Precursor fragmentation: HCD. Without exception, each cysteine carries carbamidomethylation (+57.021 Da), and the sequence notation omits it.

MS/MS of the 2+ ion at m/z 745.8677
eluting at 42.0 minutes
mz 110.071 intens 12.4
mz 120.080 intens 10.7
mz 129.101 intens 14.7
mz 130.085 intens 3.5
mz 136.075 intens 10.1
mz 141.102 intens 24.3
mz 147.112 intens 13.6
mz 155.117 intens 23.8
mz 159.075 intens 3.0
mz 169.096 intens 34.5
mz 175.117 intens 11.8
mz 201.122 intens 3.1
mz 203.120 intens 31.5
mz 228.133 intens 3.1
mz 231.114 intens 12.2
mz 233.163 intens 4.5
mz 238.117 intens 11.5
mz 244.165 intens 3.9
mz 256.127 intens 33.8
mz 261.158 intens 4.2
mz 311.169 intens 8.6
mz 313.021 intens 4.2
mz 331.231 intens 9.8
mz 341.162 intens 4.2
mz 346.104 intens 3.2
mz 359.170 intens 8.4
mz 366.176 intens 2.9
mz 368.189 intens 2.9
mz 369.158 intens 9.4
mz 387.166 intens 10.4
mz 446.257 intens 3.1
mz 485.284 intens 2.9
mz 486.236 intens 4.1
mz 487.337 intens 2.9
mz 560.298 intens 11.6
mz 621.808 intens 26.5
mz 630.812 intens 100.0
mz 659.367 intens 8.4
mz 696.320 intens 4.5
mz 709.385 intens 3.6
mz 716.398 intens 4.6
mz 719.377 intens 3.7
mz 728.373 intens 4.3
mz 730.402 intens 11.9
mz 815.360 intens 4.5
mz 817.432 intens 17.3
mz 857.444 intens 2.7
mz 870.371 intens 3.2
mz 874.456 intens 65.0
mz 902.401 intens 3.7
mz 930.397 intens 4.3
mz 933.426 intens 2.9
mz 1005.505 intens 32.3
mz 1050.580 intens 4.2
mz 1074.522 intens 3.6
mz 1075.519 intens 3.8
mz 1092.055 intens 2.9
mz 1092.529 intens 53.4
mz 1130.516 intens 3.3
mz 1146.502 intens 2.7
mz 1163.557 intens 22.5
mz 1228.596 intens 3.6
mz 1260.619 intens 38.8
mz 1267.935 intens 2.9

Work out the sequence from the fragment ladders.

The precursor appears at m/z 745.8677 with charge 2+; its neutral mass is 1489.721 Da.

y ladder (C-terminus first), start = water + proton (19.018):
y1 147.112: +128.094 = K
y3 331.231: +184.119 = possibly A + L/I (order not shown)
y4 446.257: +115.026 = D
y5 560.298: +114.041 = N
y6 659.367: +99.069 = V
y7 730.402: +71.035 = A
y8 817.432: +87.030 = S
y9 874.456: +57.024 = G
y10 1005.505: +131.049 = M
y11 1092.529: +87.024 = S
y12 1163.557: +71.028 = A
y13 1260.619: +97.062 = P
Mass difference, last y ion to MH+: 230.11 = possibly E + T, or M + V (order not shown)

The b ions, taken from the N-terminus, build up from a proton (1.007):
b2 231.114: +230.107 = possibly E + T, or M + V (order not shown)
b(n) 486.236: +255.122 = a gap (residues unknown)

Sequence with mass gaps: (230.107 Da)PASMGSAVND(184.119 Da)K.

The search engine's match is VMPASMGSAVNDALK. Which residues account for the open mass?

230.107 = VM (calculated 230.109)
184.119 = AL (calculated 184.121)
Its calculated mass is 1489.727 Da, and the precursor gives 1489.721.

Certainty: 0.99
Ion assignments: 129.101 [y1-H2O] | 130.085 [y1-NH3] | 141.102 [internal PA-CO] | 147.112 [y1] | 159.075 [internal AS] | 169.096 [internal PA] | 203.120 [a2] | 231.114 [b2] | 238.117 [internal PAS-H2O] | 256.127 [internal PAS] | 331.231 [y3] | 387.166 [internal MPAS] | 446.257 [y4] | 486.236 [b5] | 560.298 [y5] | 621.808 [y13-H2O(2+)] | 630.812 [y13(2+)] | 659.367 [y6] | 730.402 [y7] | 817.432 [y8] | 874.456 [y9] | 1005.505 [y10] | 1074.522 [y11-H2O] | 1075.519 [y11-H2O M+1] | 1092.529 [y11] | 1163.557 [y12] | 1260.619 [y13]